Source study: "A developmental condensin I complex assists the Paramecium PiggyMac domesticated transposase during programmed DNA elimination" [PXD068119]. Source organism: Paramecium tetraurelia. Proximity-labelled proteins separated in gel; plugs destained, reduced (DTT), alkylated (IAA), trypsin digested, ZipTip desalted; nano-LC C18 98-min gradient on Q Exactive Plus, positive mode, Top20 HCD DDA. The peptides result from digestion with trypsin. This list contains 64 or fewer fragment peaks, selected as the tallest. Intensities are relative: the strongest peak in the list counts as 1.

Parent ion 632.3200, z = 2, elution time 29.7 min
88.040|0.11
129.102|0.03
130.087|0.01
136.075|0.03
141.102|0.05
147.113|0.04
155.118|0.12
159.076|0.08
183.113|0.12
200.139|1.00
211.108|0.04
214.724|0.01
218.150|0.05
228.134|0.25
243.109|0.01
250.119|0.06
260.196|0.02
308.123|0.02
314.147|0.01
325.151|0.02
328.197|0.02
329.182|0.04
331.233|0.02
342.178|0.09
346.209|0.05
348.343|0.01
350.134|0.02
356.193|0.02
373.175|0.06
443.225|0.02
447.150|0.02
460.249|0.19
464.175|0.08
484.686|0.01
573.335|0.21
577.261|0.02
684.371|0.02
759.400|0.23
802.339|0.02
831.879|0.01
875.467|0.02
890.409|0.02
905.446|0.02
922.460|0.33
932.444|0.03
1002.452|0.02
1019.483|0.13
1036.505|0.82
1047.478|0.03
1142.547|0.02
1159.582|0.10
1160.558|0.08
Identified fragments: [(147.11, "y1 +K"), (218.15, "y2 +A"), (346.21, "y3 +Q"), (460.25, "y4 +N"), (573.34, "y5 +L"), (759.40, "y6 +E(cam)"), (922.46, "y7 +Y"), (1036.51, "y8 +N"), (228.13, "b2 +NI"), (342.18, "b3 +N"), (129.10, "y1-18"), (130.09, "y1-17"), (328.20, "y3-18"), (329.18, "y3-17"), (443.23, "y4-17"), (1019.48, "y8-17"), (211.11, "b2-17"), (325.15, "b3-17"), (200.14, "a2"), (243.11, "internal NQ"), (314.15, "internal NQA"), (350.13, "internal YE(cam)"), (356.19, "internal LNQ"), (464.18, "internal NYE(cam)"), (577.26, "internal INYE(cam)"), (136.08, "Imm-Y")]
Assignment: NINYE(cam)LNQAK
ID confidence: strong, 90%
Chemical formula: C54H86N16O19
Theoretical neutral mass: 1262.6255 Da
Explained intensity: 78%
Bond coverage: 8 of 9
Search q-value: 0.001
Species: Paramecium tetraurelia
Residues the ladder does not order: N1-I2